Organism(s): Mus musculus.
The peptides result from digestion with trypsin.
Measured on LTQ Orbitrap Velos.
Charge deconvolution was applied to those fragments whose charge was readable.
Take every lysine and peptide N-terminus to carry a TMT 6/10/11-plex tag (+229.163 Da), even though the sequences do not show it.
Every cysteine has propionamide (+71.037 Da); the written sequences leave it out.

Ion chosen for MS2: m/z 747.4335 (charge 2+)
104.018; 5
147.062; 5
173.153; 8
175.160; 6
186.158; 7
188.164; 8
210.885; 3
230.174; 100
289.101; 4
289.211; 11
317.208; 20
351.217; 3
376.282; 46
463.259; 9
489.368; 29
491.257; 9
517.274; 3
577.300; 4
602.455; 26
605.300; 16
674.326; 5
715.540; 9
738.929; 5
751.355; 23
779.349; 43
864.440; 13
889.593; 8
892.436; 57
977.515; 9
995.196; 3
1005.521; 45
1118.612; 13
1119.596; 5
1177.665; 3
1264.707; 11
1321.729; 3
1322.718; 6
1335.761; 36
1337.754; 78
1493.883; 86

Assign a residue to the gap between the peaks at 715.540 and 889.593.
The spacing of 174.053 matches cysteine (C) with propionamide, whose residue mass is 174.046.

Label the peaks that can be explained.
{"whole tag": 230.174, "internal CN": 289.101, "a1": 289.211, "b1": 317.208, "y1": 376.282, "a2": 463.259, "y2": 489.368, "b2": 491.257, "a3": 577.300, "y3": 602.455, "b3": 605.300, "y4": 715.540, "parent-NH3(2+)": 738.929, "a4": 751.355, "b4": 779.349, "a5": 864.440, "y5": 889.593, "b5": 892.436, "b6": 1005.521, "b7": 1118.612, "parent": 1493.883}

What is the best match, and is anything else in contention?
#1 SCNCLLLK	near certain, 99%